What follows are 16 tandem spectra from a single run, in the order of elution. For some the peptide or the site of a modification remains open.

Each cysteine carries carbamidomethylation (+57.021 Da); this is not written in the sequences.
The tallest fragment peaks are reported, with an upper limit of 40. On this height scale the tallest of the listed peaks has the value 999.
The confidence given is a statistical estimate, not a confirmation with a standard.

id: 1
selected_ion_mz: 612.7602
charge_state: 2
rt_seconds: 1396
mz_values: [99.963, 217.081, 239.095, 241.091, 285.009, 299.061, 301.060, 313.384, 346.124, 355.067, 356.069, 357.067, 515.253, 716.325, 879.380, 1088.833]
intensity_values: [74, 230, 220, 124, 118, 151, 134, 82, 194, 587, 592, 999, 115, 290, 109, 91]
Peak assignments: 716.325 -> y7; 217.081 -> b2; 346.124 -> b3; 515.253 -> y4; 879.380 -> y8
Call: TDEYGGSPENR
Confidence: 0.90
Alternative assignments: none
Monoisotopic mass: 1223.5055 Da

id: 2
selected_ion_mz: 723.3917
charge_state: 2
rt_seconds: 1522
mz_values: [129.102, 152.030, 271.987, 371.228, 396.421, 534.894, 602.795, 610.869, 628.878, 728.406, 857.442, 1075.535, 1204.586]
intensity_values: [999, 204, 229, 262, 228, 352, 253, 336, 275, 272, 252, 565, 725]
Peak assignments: 1204.586 -> y10; 1075.535 -> y9; 728.406 -> y6; 371.228 -> b3; 602.795 -> y10++; 857.442 -> y7
Call: LKEAFEQEKPAR
Confidence: 0.90
Alternative assignments: none
Monoisotopic mass: 1444.7674 Da

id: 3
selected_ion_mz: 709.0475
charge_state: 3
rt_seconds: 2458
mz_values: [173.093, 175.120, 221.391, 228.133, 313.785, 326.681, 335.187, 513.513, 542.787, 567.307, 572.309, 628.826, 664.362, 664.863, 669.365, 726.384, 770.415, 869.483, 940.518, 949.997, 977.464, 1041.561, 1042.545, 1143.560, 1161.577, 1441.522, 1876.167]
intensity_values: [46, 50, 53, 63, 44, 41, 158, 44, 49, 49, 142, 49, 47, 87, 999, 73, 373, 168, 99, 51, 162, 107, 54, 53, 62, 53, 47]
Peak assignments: 669.365 -> y7; 770.415 -> y8; 869.483 -> y9; 335.187 -> y7++; 572.309 -> y6; 1041.561 -> y11; 940.518 -> y10; 228.133 -> b2; 175.120 -> y1; 628.826 -> b11++; 542.787 -> b9++; 567.307 -> b5-NH3; 173.093 -> int(TA)
Call: INDKLENKETAVTPGTAAPR
Confidence: 0.90
Alternative assignments: none
Monoisotopic mass: 2124.1175 Da

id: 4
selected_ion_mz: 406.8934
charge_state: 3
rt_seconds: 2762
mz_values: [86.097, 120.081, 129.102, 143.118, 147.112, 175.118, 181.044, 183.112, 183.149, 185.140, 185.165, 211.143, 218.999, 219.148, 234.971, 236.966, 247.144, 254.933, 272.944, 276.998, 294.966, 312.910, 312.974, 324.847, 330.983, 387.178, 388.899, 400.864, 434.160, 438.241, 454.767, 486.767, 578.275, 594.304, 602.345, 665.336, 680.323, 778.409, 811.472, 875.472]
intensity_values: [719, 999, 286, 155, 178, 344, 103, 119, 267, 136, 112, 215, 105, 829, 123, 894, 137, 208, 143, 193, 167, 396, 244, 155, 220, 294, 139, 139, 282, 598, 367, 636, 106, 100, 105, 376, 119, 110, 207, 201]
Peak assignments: 120.081 -> immonium F; 219.148 -> a2; 86.097 -> immonium L/I; 486.767 -> y9++; 438.241 -> y8++; 665.336 -> y6; 454.767 -> y9-CH4SO++; 175.118 -> y1; 183.149 -> int(PL-CO); 211.143 -> int(PL); 811.472 -> y8-CH4SO; 875.472 -> y8; 324.847 -> y9+++; 247.144 -> b2; 594.304 -> y5
Call: VFPPLASGM[Oxidation]KR
Confidence: 0.99
Alternative assignments: none
Monoisotopic mass: 1217.6591 Da

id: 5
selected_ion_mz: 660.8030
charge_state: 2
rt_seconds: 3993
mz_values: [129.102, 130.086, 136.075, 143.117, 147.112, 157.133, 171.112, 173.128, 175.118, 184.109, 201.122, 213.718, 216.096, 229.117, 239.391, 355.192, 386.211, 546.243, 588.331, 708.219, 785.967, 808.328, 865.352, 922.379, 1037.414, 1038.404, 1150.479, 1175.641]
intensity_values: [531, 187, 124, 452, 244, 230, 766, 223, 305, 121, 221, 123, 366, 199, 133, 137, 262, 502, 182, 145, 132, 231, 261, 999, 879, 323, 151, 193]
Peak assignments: 922.379 -> y8; 1037.414 -> y9; 171.112 -> b2; 546.243 -> y4; 143.117 -> a2; 175.118 -> y1; 386.211 -> y3; 865.352 -> y7; 808.328 -> y6; 201.122 -> int(LD-CO); 229.117 -> int(LD); 1150.479 -> y10
Call: VALDGGFDCPNR
Confidence: 0.99
Alternative assignments: none
Monoisotopic mass: 1319.5928 Da

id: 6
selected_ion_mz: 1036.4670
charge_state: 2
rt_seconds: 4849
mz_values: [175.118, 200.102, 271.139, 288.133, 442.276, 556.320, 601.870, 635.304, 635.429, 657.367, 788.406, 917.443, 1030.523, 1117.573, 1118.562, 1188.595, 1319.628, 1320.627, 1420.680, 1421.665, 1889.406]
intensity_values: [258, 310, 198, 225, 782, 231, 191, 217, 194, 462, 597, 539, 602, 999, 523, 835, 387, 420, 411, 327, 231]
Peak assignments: 1117.573 -> y10; 1188.595 -> y11; 442.276 -> y4; 1030.523 -> y9; 788.406 -> y7; 917.443 -> y8; 657.367 -> y6; 1320.627 -> y12 M+1; 1420.680 -> y13; 1319.628 -> y12; 200.102 -> b2; 175.118 -> y1; 556.320 -> y5; 271.139 -> b3
Call: AQASM[Oxidation]M[Oxidation]TMASLEMTNPAVR
Confidence: 0.99
Alternative assignments: none
Monoisotopic mass: 2070.9207 Da

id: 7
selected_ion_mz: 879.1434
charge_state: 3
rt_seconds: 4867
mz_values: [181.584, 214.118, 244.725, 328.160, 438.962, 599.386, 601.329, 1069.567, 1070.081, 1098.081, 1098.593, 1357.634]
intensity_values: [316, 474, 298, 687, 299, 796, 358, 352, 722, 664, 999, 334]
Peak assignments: 599.386 -> y5; 328.160 -> b3; 1098.081 -> y21++; 214.118 -> b2; 1069.567 -> y20++
Call: VNNIGPGAINTPINAEKFADPVQKK
Confidence: 0.60
Alternative assignments: none

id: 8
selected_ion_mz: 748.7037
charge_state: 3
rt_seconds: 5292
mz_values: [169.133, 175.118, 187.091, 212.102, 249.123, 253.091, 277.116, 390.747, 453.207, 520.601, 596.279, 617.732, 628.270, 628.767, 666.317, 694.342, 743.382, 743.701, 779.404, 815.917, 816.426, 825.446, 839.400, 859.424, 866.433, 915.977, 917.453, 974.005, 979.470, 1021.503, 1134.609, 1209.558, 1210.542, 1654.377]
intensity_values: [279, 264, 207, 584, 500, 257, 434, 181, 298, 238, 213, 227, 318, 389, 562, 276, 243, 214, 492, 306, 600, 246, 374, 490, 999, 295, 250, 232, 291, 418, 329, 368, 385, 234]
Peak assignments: 866.433 -> y7; 666.317 -> y5; 779.404 -> y6; 839.400 -> b9; 1209.558 -> y10; 453.207 -> y3; 694.342 -> y12-H2O++; 175.118 -> y1; 596.279 -> y10-H2O++
Call: GTTHNLSAGPVDDLSINVYDR
Confidence: 0.90
Alternative assignments: none
Monoisotopic mass: 2243.0818 Da

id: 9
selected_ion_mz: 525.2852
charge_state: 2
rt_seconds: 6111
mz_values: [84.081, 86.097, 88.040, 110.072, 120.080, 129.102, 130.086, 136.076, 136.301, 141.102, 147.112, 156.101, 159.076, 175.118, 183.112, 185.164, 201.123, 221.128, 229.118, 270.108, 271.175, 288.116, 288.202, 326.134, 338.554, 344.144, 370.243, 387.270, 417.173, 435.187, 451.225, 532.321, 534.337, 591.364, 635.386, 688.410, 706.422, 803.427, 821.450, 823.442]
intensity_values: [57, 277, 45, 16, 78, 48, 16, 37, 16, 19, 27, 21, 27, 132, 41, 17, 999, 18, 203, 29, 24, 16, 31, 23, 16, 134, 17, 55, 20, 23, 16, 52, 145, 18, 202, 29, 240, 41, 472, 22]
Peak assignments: 201.123 -> a2; 821.450 -> y7; 86.097 -> immonium L/I; 706.422 -> y6; 229.118 -> b2; 635.386 -> y5; 534.337 -> y4; 344.144 -> b3; 175.118 -> y1; 120.080 -> immonium F; 387.270 -> y3; 88.040 -> a1; 288.202 -> y2; 270.108 -> int(DAT-H2O); 688.410 -> y6-H2O; 271.175 -> y2-NH3; 435.187 -> int(DATF); 326.134 -> b3-H2O; 370.243 -> y3-NH3; 288.116 -> int(DAT)
Call: DLDATFVIR
Confidence: 0.99
Alternative assignments: none
Monoisotopic mass: 1048.5553 Da

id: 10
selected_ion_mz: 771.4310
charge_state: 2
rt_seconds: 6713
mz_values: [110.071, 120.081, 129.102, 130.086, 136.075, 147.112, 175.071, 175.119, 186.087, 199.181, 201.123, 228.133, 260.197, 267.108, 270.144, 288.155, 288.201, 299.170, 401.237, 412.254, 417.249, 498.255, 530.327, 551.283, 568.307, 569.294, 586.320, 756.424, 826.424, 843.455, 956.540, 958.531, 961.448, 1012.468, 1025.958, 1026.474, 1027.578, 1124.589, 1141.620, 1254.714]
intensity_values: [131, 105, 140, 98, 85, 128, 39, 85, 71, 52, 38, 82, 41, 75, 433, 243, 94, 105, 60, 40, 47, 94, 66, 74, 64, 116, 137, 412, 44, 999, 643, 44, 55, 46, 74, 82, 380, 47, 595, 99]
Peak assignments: 843.455 -> y7; 956.540 -> y8; 1141.620 -> y10; 270.144 -> b3-H2O; 756.424 -> y6; 1027.578 -> y9; 288.155 -> b3; 586.320 -> b6; 569.294 -> b6-NH3; 299.170 -> int(LNA); 1254.714 -> y11; 288.201 -> y2; 498.255 -> b5-NH3; 175.119 -> y1; 228.133 -> int(LN); 186.087 -> int(NA); 530.327 -> y4; 568.307 -> b6-H2O; 401.237 -> b4; 1124.589 -> y10-NH3; 417.249 -> y3; 826.424 -> y7-NH3; 412.254 -> int(LLNA); 175.071 -> b2; 201.123 -> int(SL)
Call: SSLLNAISPELELR
Confidence: 0.99
Alternative assignments: none
Monoisotopic mass: 1540.8461 Da

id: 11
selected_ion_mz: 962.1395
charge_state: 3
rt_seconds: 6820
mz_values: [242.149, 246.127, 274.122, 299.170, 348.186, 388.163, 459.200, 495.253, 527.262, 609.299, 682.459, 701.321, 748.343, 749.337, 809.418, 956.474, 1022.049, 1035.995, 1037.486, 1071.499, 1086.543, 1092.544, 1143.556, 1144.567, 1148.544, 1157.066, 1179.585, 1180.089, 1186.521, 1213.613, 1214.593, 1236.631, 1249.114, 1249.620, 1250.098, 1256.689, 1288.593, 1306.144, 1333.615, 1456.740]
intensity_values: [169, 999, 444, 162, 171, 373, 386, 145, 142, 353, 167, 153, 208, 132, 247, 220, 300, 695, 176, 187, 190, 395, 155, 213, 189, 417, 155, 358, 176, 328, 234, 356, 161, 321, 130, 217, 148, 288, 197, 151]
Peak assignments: 246.127 -> a2; 1035.995 -> y18++; 274.122 -> b2; 1157.066 -> y20++; 1092.544 -> y19++; 459.200 -> b4; 388.163 -> b3; 609.299 -> y5; 1213.613 -> y21++; 1249.620 -> y22++ M+1; 1306.144 -> y23++; 809.418 -> y7; 956.474 -> y8; 1333.615 -> y11; 1148.544 -> y20-NH3++; 1071.499 -> y9; 1186.521 -> y10; 348.186 -> y3; 299.170 -> int(LNA); 1249.114 -> y22++; 701.321 -> b6; 495.253 -> y4; 527.262 -> y9-H2O++
Call: CLNALEIPNRGELAFDDFSINFNSK
Confidence: 0.99
Alternative assignments: none
Monoisotopic mass: 2883.3861 Da

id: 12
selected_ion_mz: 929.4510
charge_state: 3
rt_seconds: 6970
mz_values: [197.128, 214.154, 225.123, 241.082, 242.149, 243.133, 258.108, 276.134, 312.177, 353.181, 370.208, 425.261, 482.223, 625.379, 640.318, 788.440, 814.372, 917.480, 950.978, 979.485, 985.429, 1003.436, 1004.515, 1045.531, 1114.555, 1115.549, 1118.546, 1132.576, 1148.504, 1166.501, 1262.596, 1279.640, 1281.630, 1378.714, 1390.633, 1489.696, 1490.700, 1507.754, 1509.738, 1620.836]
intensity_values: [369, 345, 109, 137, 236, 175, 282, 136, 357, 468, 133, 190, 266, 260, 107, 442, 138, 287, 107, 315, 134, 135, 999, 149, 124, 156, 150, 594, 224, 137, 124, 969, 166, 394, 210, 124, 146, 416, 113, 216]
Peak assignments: 1004.515 -> y8; 1279.640 -> y10; 1132.576 -> y9; 353.181 -> b3-NH3; 788.440 -> y6; 1507.754 -> y12; 1378.714 -> y11; 312.177 -> y2; 214.154 -> a2; 917.480 -> y7; 258.108 -> int(QE); 482.223 -> b4-NH3; 625.379 -> y5; 242.149 -> b2; 1148.504 -> b10-H2O; 1620.836 -> y13; 1390.633 -> b12-H2O; 425.261 -> y3; 243.133 -> int(LE); 1115.549 -> y9-NH3; 1490.700 -> b13-H2O M+1; 814.372 -> b7-NH3; 1166.501 -> b10; 276.134 -> int(FQ); 1003.436 -> b9; 985.429 -> b9-H2O; 370.208 -> b3; 1114.555 -> y9-H2O; 1489.696 -> b13-H2O; 225.123 -> b2-NH3; 640.318 -> y10++
Call: QLQEFNADGYLEVFQSEYSLIHR
Confidence: 0.99
Alternative assignments: none
Monoisotopic mass: 2785.3348 Da

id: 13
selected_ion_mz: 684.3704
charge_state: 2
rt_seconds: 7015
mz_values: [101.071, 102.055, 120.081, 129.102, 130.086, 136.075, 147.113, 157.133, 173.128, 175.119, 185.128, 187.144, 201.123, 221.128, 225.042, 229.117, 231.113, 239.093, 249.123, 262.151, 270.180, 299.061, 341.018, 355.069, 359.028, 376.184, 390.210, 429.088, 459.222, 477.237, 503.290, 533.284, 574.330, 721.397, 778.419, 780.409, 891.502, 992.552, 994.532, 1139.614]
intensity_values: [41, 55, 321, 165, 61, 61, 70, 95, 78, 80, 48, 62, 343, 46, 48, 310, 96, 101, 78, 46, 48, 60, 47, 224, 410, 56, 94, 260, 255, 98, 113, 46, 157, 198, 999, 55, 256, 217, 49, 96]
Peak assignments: 778.419 -> y7; 201.123 -> a2; 120.081 -> immonium F; 229.117 -> b2; 891.502 -> y8; 459.222 -> b4-H2O; 992.552 -> y9; 721.397 -> y6; 574.330 -> y5; 503.290 -> y4; 477.237 -> b4; 231.113 -> int(FT-H2O); 1139.614 -> y10; 157.133 -> int(AI-CO); 390.210 -> y3; 175.119 -> y1; 249.123 -> int(FT); 376.184 -> b3; 185.128 -> int(AI); 221.128 -> int(FT-CO); 262.151 -> y2; 101.071 -> immonium Q
Call: DIFTIGFAIQSR
Confidence: 0.99
Alternative assignments: none
Monoisotopic mass: 1366.7245 Da

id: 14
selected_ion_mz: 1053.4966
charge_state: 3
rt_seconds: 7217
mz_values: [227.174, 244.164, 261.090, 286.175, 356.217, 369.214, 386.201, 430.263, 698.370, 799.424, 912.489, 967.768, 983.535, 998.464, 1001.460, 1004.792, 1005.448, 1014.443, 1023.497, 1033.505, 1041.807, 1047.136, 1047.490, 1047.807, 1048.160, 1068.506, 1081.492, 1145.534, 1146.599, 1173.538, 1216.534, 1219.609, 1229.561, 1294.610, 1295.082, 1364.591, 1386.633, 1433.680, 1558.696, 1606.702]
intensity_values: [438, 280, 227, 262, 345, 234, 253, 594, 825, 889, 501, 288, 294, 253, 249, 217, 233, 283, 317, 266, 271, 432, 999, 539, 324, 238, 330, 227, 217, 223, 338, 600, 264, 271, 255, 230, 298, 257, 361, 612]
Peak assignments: 1047.490 -> p-H2O+++; 799.424 -> b8; 698.370 -> y6; 1047.807 -> p-NH3+++; 912.489 -> y8; 1558.696 -> b14; 983.535 -> y9; 244.164 -> y2; 286.175 -> int(AIT)
Call: FGVGPVIENGFYYDVEMEEAITPEDLPK
Confidence: 0.60
Alternative assignments: none

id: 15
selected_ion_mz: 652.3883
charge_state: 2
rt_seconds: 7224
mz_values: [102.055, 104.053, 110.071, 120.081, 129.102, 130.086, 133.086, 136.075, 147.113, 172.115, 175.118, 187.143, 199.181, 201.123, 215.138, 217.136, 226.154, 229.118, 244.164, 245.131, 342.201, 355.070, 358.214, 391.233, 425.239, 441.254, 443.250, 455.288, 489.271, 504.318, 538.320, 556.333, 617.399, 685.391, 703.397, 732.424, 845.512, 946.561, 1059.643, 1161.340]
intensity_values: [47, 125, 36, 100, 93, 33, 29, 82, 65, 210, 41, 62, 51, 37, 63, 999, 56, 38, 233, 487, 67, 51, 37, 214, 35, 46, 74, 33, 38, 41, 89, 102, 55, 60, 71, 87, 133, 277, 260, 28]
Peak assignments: 217.136 -> a2; 245.131 -> b2; 946.561 -> y8; 1059.643 -> y9; 244.164 -> y2; 391.233 -> y3; 845.512 -> y7; 104.053 -> immonium M; 120.081 -> immonium F; 129.102 -> y1-H2O; 732.424 -> y6; 443.250 -> int(ITLD); 342.201 -> int(LDL); 147.113 -> y1; 215.138 -> int(IT); 187.143 -> int(IT-CO); 226.154 -> y2-H2O; 617.399 -> y5; 441.254 -> b4-H2O; 504.318 -> y4; 489.271 -> int(DLLF); 229.118 -> int(LD); 201.123 -> int(LD-CO); 358.214 -> b3; 130.086 -> y1-NH3; 455.288 -> int(LDLL)
Call: MIITLDLLFPK
Confidence: 0.99
Alternative assignments: none
Monoisotopic mass: 1302.7621 Da

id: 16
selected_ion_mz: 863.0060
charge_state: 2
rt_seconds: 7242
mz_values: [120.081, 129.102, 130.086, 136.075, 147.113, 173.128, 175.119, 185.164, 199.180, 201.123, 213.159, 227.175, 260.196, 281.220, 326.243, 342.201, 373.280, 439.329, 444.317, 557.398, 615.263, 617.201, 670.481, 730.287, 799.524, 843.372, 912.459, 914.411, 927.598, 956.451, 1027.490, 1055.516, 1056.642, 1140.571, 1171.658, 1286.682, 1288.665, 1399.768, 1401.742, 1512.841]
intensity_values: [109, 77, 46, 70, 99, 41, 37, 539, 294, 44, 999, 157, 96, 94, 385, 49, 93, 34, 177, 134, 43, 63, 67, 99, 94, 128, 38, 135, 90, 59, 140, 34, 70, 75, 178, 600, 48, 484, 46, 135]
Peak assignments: 213.159 -> b2; 1286.682 -> y11; 185.164 -> a2; 1399.768 -> y12; 326.243 -> b3; 199.180 -> int(LI-CO); 1171.658 -> y10; 444.317 -> y4; 227.175 -> int(LI); 1512.841 -> y13; 557.398 -> y5; 147.113 -> y1; 260.196 -> y2; 799.524 -> y7; 373.280 -> y3; 927.598 -> y8; 129.102 -> y1-H2O; 1056.642 -> y9; 670.481 -> y6; 342.201 -> int(IID); 130.086 -> y1-NH3; 1055.516 -> b9; 439.329 -> b4
Call: VLIIDDEQEILALIK
Confidence: 0.99
Alternative assignments: none
Monoisotopic mass: 1723.9972 Da

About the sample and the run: The sample was obtained from Bacillus atrophaeus ATCC 9372. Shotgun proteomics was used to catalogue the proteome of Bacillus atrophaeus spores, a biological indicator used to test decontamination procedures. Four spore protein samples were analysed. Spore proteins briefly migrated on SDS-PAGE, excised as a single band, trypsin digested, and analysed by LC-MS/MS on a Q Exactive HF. Recorded for this sample: strain: ATCC 9372; material: spores; extract: SDS-PAGE single band, trypsin digest. The peptides result from digestion with trypsin. The mass spectrometer was Q Exactive HF.